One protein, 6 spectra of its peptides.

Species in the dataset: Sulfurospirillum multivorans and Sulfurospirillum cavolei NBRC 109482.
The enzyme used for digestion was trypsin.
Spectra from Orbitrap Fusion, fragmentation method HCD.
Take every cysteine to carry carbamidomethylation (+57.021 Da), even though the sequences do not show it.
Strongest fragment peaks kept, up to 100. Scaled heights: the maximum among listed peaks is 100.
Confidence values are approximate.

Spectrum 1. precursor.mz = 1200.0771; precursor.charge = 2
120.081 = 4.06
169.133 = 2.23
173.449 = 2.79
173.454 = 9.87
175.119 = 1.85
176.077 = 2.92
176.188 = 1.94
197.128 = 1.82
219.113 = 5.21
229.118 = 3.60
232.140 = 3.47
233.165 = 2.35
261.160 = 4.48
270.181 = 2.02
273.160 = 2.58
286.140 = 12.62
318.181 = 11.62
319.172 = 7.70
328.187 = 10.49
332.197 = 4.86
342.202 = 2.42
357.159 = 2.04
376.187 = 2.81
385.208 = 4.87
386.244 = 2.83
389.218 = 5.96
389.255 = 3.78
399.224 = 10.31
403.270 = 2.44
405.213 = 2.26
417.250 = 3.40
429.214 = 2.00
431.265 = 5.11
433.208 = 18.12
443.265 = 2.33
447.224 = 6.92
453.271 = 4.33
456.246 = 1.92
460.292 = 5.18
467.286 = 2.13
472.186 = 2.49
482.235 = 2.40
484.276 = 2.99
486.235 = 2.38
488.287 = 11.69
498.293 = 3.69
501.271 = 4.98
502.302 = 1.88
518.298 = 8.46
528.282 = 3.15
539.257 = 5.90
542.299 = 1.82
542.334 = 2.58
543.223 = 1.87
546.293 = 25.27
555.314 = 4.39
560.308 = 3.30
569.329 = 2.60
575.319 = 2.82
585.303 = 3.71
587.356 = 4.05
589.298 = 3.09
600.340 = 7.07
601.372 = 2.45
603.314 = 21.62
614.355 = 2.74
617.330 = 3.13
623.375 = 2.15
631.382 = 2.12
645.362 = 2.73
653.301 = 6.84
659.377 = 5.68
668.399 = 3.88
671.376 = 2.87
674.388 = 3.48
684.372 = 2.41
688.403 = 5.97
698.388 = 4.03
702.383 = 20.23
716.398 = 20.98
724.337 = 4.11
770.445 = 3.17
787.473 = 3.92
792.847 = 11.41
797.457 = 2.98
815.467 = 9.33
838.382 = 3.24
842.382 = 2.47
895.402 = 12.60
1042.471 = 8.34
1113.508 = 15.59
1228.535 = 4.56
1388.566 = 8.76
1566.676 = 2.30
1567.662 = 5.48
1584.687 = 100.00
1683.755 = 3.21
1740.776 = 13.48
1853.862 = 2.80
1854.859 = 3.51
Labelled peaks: 175.119 [y1 +R], 232.140 [y2 +G], 319.172 [y3 +S], 482.235 [y4 +Y], 539.257 [y5 +G], 653.301 [y6 +N], 724.337 [y7 +A], 838.382 [y8 +N], 895.402 [y9 +G], 1042.471 [y10 +F], 1113.508 [y11 +A], 1228.535 [y12 +D], 1388.566 [y13 +C], 1584.687 [y15 +PV], 792.847 [y15++], 1683.755 [y16 +V], 842.382 [y16++], 1740.776 [y17 +G], 1853.862 [y18 +L], 229.118 [b2 +ID], 328.187 [b3 +V], 399.224 [b4 +A], 546.293 [b5 +F], 659.377 [b6 +L], 716.398 [b7 +G], 815.467 [b8 +V], 1566.676 [y15-H2O], 1567.662 [y15-NH3], 528.282 [b5-H2O], 698.388 [b7-H2O], 797.457 [b8-H2O], 518.298 [a5], 631.382 [a6], 688.403 [a7], 787.473 [a8], 169.133 [internal VP-CO], 197.128 [internal VP], 219.113 [internal AF], 233.165 [internal FL-CO], 261.160 [internal FL], 270.181 [internal LGV], 286.140 [internal DVA], 318.181 [internal VAF], 332.197 [internal AFL], 357.159 [internal PVC], 389.218 [internal AFLG], 417.250 [internal FLGV], 431.265 [internal VAFL], 433.208 [internal DVAF], 472.186 [internal PVCD], 543.223 [internal PVCDA], 120.081 [immonium F], 1854.859 [y18 13C]
Best candidate: IDVAFLGVPVCDAFGNANGYSGR [99%]

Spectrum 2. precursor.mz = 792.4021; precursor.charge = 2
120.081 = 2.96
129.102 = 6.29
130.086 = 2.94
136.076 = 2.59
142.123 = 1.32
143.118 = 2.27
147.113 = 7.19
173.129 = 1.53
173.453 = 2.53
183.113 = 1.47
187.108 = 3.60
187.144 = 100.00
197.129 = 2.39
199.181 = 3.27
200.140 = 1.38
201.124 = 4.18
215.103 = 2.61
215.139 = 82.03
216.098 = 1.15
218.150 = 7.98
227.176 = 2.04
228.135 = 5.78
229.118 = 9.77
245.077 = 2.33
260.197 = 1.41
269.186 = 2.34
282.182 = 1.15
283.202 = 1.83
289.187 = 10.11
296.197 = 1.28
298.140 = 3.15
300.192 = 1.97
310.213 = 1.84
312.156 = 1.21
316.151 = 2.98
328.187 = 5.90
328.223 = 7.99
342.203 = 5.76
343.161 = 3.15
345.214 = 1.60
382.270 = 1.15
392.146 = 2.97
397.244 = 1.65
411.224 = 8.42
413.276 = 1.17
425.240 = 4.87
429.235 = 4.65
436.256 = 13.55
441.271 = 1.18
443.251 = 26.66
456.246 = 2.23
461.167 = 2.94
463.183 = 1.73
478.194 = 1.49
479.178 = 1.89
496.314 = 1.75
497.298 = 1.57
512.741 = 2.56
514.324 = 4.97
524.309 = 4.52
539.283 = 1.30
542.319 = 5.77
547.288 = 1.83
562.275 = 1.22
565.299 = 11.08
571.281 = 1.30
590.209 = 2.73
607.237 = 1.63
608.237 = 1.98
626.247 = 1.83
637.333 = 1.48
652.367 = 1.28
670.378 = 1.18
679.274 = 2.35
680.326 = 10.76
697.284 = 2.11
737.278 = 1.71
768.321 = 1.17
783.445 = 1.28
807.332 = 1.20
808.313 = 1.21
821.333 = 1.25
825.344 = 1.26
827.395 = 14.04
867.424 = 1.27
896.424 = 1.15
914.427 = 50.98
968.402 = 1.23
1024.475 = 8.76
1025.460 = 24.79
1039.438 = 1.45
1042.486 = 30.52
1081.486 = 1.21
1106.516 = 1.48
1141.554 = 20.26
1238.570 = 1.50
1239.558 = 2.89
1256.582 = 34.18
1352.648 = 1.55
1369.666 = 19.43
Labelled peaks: 147.113 [y1 +K], 218.150 [y2 +A], 289.187 [y3 +A], 436.256 [y4 +F], 565.299 [y5 +E], 680.326 [y6 +D], 827.395 [y7 +F], 914.427 [y8 +S], 1042.486 [y9 +Q], 1141.554 [y10 +V], 571.281 [y10++], 1256.582 [y11 +D], 1369.666 [y12 +L], 215.139 [b2 +TL], 328.223 [b3 +L], 443.251 [b4 +D], 542.319 [b5 +V], 670.378 [b6 +Q], 129.102 [y1-H2O], 130.086 [y1-NH3], 200.140 [y2-H2O], 201.124 [y2-NH3], 547.288 [y5-H2O], 896.424 [y8-H2O], 1024.475 [y9-H2O], 1025.460 [y9-NH3], 512.741 [y9-H2O++], 562.275 [y10-H2O++], 1238.570 [y11-H2O], 1239.558 [y11-NH3], 1352.648 [y12-NH3], 197.129 [b2-H2O], 310.213 [b3-H2O], 425.240 [b4-H2O], 524.309 [b5-H2O], 652.367 [b6-H2O], 187.144 [a2], 514.324 [a5], 187.108 [internal DV-CO], 199.181 [internal LL-CO], 215.103 [internal DV], 216.098 [internal QS], 227.176 [internal LL], 228.135 [internal VQ], 229.118 [internal LD], 245.077 [internal DE], 328.187 [internal LDV], 342.203 [internal LLD], 343.161 [internal DVQ], 392.146 [internal FDE], 441.271 [internal LLDV], 456.246 [internal LDVQ], 463.183 [internal DEFA], 478.194 [internal QSFD], 479.178 [internal SFDE], 120.081 [immonium F]
Best candidate: TLLDVQSFDEFAAK [99%]

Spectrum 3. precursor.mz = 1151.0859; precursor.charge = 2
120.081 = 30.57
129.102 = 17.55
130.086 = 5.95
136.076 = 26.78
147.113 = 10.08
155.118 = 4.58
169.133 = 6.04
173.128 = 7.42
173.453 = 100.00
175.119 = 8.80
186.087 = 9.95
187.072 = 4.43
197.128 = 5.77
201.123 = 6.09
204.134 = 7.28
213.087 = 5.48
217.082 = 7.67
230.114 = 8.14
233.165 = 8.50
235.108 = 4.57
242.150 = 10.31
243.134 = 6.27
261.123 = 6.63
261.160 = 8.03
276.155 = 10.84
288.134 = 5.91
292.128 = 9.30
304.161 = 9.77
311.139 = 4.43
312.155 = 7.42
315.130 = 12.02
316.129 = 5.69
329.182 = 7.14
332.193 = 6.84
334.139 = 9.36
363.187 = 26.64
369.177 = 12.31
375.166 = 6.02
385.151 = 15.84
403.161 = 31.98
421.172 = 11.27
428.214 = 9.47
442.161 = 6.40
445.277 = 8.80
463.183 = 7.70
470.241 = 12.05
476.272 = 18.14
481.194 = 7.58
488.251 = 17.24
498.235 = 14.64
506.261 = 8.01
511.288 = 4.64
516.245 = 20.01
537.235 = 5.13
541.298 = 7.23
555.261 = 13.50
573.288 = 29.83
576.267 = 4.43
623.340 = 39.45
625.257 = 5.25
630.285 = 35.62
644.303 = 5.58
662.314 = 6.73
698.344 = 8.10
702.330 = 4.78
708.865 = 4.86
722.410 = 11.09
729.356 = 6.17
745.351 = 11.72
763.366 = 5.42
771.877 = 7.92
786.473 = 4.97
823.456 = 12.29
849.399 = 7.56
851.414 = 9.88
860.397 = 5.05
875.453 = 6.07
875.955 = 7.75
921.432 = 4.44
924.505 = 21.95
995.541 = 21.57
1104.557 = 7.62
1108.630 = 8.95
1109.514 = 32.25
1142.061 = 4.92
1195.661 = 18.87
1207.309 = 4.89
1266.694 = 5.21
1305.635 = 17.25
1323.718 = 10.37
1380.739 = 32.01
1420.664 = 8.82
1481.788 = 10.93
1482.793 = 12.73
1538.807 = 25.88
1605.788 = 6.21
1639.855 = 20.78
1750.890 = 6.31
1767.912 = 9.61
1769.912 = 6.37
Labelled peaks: 147.113 [y1 +K], 276.155 [y2 +E], 363.187 [y3 +S], 476.272 [y4 +L], 623.340 [y5 +F], 722.410 [y6 +V], 823.456 [y7 +T], 924.505 [y8 +T], 995.541 [y9 +A], 1108.630 [y10 +L], 1195.661 [y11 +S], 1266.694 [y12 +A], 1323.718 [y13 +G], 1380.739 [y14 +G], 1481.788 [y15 +T], 1538.807 [y16 +G], 1639.855 [y17 +T], 1767.912 [y18 +Q], 187.072 [b2 +EG], 334.139 [b3 +F], 421.172 [b4 +S], 662.314 [b6 +IQ], 763.366 [b7 +T], 921.432 [b9 +GT], 129.102 [y1-H2O], 130.086 [y1-NH3], 1750.890 [y18-NH3], 875.453 [y18-H2O++], 875.955 [y18-NH3++], 316.129 [b3-H2O], 403.161 [b4-H2O], 516.245 [b5-H2O], 644.303 [b6-H2O], 745.351 [b7-H2O], 173.128 [internal SI-CO], 201.123 [internal SI], 217.082 [internal SE], 230.114 [internal QT], 233.165 [internal FL-CO], 235.108 [internal FS], 242.150 [internal IQ], 261.160 [internal FL], 292.128 [internal GFS], 329.182 [internal SIQ], 120.081 [immonium F], 1482.793 [y15 13C]
Best candidate: EGFSIQTGTGGASLATTVFLSEK [99%]
Likely co-fragmented peptide: NAELLVFDKENAAVLEVIQGK (2+), giving 186.087 [b2], 204.134 [y2], 315.130 [b3], 332.193 [y3], 428.214 [b4], 445.277 [y4], 541.298 [b5], 786.473 [y7]

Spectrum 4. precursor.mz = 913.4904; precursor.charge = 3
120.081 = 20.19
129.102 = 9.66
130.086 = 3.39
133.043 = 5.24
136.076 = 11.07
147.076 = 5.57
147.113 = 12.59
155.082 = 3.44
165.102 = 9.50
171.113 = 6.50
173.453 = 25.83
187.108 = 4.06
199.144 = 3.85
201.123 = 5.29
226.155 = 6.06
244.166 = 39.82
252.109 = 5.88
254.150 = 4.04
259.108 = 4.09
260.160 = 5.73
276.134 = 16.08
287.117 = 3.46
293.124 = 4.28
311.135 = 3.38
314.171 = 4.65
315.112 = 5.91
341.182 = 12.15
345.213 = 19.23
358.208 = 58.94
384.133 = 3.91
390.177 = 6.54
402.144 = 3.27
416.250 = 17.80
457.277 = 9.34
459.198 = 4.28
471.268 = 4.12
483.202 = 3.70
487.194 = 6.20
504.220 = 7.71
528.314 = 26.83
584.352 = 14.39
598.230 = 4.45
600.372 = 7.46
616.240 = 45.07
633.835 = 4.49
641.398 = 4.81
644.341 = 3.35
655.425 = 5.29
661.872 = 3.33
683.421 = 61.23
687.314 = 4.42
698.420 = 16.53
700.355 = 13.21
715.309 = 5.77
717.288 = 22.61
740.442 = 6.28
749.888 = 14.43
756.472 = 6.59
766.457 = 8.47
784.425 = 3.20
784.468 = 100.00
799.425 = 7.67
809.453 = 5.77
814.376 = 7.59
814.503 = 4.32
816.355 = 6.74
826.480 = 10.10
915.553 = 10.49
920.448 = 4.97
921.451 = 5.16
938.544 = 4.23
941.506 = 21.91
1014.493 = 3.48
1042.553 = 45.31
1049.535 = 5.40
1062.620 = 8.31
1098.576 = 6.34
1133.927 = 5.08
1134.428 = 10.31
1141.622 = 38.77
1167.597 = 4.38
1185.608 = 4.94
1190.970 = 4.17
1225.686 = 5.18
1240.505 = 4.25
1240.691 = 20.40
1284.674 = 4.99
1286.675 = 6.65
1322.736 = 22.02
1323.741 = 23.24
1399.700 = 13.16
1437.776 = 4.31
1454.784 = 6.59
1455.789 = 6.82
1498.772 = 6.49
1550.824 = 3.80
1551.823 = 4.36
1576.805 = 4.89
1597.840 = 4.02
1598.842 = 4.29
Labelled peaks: 147.113 [y1 +K], 244.166 [y2 +P], 358.208 [y3 +N], 457.277 [y4 +V], 528.314 [y5 +A], 641.398 [y6 +I], 698.420 [y7 +G], 826.480 [y8 +Q], 941.506 [y9 +D], 1042.553 [y10 +T], 1141.622 [y11 +V], 1240.691 [y12 +V], 1454.784 [y14 +DV], 471.268 [b4], 584.352 [b5 +I], 683.421 [b6 +V], 784.468 [b7 +T], 938.544 [b9 +PG], 1098.576 [b10 +C], 1185.608 [b11 +S], 1284.674 [b12 +V], 1399.700 [b13 +D], 700.355 [b13++], 1498.772 [b14 +V], 749.888 [b14++], 1597.840 [b15 +V], 799.425 [b15++], 1049.535 [b20++], 129.102 [y1-H2O], 130.086 [y1-NH3], 226.155 [y2-H2O], 341.182 [y3-NH3], 809.453 [y8-NH3], 1322.736 [y13-NH3], 661.872 [y13-NH3++], 120.081 [b2-NH3++], 766.457 [b7-H2O], 1167.597 [b11-H2O], 633.835 [b12-H2O++], 655.425 [a6], 756.472 [a7], 155.082 [internal PG], 171.113 [internal GI], 187.108 [internal SV], 199.144 [internal VV], 201.123 [internal VT], 314.171 [internal VDV], 315.112 [internal PGC], 402.144 [internal PGCS], 616.240 [internal PGCSVD], 133.043 [immonium C(cam)], 1323.741 [y13-NH3 13C], 1455.789 [y14 13C], 1598.842 [b15 13C]
Best candidate: RVNTIVTPGCSVDVVVTDQGIAVNPK [99%]

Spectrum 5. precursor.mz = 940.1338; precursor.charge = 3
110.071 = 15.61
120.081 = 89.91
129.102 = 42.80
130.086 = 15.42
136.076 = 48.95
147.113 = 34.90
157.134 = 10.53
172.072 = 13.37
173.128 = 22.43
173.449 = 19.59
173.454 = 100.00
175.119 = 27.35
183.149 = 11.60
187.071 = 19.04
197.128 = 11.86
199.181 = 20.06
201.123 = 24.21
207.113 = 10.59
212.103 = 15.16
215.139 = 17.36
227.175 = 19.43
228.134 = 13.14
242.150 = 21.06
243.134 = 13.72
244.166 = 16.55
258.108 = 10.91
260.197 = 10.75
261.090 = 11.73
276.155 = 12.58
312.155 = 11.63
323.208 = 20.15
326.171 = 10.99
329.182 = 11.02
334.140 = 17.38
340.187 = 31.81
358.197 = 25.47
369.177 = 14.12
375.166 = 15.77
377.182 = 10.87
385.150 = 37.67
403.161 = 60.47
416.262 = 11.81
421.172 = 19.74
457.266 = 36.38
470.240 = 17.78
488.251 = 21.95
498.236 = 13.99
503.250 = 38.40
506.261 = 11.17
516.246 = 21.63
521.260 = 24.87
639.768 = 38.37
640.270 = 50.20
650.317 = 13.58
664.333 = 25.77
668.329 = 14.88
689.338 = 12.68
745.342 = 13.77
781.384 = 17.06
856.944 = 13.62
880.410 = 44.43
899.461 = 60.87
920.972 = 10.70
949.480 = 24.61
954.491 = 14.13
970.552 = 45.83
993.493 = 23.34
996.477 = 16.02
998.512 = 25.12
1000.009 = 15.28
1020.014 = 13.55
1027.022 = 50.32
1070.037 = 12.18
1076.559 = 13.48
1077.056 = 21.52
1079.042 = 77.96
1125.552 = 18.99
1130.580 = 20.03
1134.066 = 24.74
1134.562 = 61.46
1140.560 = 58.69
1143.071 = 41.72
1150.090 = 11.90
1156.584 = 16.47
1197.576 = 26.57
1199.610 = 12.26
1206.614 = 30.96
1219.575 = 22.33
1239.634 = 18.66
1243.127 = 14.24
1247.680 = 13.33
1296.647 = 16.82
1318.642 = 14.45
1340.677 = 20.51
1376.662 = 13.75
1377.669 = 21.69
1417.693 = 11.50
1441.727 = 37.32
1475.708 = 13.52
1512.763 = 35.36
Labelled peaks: 147.113 [y1 +K], 276.155 [y2 +E], 664.333 [y5 +KME], 880.410 [y7 +SE], 993.493 [y8 +L], 1140.560 [y9 +F], 1239.634 [y10 +V], 1340.677 [y11 +T], 1441.727 [y12 +T], 1512.763 [y13 +A], 856.944 [y15++ +SL], 920.972 [y17++ +GA], 949.480 [y18++ +G], 1000.009 [y19++ +T], 1079.042 [y21++ +TG], 1143.071 [y22++ +Q], 1199.610 [y23++ +I], 1243.127 [y24++ +S], 187.071 [b2 +EG], 334.140 [b3 +F], 421.172 [b4 +S], 1377.669 [b15], 129.102 [y1-H2O], 130.086 [y1-NH3], 1070.037 [y21-H2O++], 1134.066 [y22-H2O++], 1134.562 [y22-NH3++], 403.161 [b4-H2O], 516.246 [b5-H2O], 329.182 [internal SIQ], 120.081 [immonium F]
Best candidate: EGFSIQTGTGGASLATTVFLSEKMEEK [99%]

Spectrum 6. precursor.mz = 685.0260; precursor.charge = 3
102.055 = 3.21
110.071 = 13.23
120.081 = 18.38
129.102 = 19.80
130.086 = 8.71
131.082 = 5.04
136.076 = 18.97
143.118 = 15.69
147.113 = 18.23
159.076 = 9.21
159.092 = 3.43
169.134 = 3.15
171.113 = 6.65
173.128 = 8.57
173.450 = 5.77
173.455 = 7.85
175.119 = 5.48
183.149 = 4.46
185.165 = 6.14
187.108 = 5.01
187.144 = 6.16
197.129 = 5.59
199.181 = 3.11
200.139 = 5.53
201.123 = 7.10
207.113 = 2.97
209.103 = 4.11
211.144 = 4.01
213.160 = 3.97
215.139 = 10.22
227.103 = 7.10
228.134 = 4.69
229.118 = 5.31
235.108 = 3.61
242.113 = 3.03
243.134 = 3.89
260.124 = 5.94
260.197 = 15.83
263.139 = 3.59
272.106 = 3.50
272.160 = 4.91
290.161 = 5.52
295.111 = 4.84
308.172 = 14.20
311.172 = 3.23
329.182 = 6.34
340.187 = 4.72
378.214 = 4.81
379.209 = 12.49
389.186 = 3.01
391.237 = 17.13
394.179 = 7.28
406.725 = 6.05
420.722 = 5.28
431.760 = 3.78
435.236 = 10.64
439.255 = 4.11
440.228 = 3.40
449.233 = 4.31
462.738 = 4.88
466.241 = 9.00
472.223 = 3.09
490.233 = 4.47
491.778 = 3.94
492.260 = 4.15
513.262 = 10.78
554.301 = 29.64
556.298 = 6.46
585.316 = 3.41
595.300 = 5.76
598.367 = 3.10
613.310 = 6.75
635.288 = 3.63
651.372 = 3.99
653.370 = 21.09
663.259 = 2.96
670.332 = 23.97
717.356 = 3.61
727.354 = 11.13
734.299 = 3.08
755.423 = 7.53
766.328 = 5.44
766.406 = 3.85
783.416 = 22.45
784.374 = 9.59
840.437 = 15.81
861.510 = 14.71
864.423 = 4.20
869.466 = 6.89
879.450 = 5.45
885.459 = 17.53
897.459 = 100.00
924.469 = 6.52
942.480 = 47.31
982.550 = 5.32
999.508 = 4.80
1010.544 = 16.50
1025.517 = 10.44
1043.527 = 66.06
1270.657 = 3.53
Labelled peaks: 147.113 [y1 +K], 260.197 [y2 +L], 391.237 [y3 +M], 554.301 [y4 +Y], 653.370 [y5 +V], 885.459 [y7 +TM], 942.480 [y8 +G], 1043.527 [y9 +T], 1270.657 [y12 +GGI], 171.113 [b2 +GI], 308.172 [b3 +H], 379.209 [b4 +A], 466.241 [b5 +S], 613.310 [b6 +F], 670.332 [b7 +G], 783.416 [b8 +L], 840.437 [b9 +G], 420.722 [b9++], 897.459 [b10 +G], 449.233 [b10++], 1010.544 [b11 +I], 556.298 [b12++ +T], 129.102 [y1-H2O], 130.086 [y1-NH3], 924.469 [y8-H2O], 462.738 [y8-H2O++], 1025.517 [y9-H2O], 513.262 [y9-H2O++], 290.161 [b3-H2O], 595.300 [b6-H2O], 879.450 [b10-H2O], 440.228 [b10-H2O++], 143.118 [a2], 585.316 [a6], 755.423 [a8], 869.466 [a10], 982.550 [a11], 131.082 [internal AS-CO], 159.076 [internal AS], 187.144 [internal IT-CO], 197.129 [internal IT-H2O], 207.113 [internal SF-CO], 209.103 [internal HA], 215.139 [internal IT], 228.134 [internal GLG], 235.108 [internal SF], 242.113 [internal TGT-H2O], 260.124 [internal TGT], 263.139 [internal VY], 272.160 [internal GIT], 295.111 [internal YM], 329.182 [internal GGIT], 389.186 [internal GTMV], 394.179 [internal MVY], 110.071 [immonium H], 120.081 [immonium F], 136.076 [immonium Y]
Best candidate: GIHASFGLGGITGTMVYMLK [99%]

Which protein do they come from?
Citrate lyase alpha chain (citF, A0AA86DYS8, Sulfurospirillum multivorans).

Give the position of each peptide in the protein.
IDVAFLGVPVCDAFGNANGYSGR (150-172), EGFSIQTGTGGASLATTVFLSEK (260-282), EGFSIQTGTGGASLATTVFLSEKMEEK (260-286), GIHASFGLGGITGTMVYMLK (287-306), TLLDVQSFDEFAAK (312-325), RVNTIVTPGCSVDVVVTDQGIAVNPK (414-439).

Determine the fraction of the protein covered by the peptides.
Coverage by residue: 110 of 499 (22%).